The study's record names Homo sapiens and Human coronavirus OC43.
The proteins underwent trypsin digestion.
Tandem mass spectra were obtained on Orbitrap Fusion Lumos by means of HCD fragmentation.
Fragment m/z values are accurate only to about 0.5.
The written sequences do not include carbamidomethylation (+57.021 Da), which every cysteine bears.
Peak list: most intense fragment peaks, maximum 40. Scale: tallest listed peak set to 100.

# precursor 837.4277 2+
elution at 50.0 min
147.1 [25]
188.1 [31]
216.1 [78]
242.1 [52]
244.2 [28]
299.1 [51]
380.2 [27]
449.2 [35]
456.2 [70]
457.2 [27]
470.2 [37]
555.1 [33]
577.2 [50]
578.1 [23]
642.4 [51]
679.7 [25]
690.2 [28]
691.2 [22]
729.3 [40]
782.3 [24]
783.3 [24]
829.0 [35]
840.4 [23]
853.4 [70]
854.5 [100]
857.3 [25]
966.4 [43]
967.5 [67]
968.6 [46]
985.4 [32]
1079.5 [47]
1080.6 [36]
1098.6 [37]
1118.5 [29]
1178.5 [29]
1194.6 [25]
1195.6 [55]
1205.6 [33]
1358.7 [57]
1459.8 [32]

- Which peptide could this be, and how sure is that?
  NTTYDLIANIVHDGK - very strong

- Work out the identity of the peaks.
  147.1 [y1], 456.2 [y4], 555.1 [y5], 782.3 [y7], 853.4 [y8], 966.4 [y9], 1079.5 [y10], 1194.6 [y11], 679.7 [y12^2+], 216.1 [b2], 299.1 [b3-H2O], 577.2 [b5-H2O], 690.2 [b6-H2O], 188.1 [a2], 457.2 [y4 isotope], 1080.6 [y10 isotope]